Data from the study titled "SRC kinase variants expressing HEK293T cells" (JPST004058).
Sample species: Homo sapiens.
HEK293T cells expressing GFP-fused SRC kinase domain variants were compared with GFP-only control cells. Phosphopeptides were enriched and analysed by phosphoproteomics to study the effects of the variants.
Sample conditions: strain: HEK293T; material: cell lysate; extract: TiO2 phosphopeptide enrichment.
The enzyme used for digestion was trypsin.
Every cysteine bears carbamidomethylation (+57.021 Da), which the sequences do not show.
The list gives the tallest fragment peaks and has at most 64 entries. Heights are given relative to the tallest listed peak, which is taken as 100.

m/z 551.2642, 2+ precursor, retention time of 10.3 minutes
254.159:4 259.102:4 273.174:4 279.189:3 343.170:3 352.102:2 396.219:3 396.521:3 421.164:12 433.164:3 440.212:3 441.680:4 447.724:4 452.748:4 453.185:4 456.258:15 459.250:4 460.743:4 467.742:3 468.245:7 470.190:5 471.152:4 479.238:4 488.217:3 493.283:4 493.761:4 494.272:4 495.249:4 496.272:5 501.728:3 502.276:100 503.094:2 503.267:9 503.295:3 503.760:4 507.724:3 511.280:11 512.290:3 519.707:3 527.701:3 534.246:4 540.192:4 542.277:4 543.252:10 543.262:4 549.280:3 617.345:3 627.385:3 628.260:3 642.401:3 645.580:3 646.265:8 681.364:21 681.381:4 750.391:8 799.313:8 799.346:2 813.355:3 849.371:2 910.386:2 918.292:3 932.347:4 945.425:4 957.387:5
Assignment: PRS[Phospho]PQPPSR
P(correct): 0.55
Runners-up: none
Peak identities:
- b2, 254.159
- b3, 421.164
- y4, 456.258
- p-H3PO4^2, 502.276
- b5-H2O, 628.260
- b5, 646.265
- y6, 681.364
- y7-H3PO4, 750.391
- b8-NH3, 910.386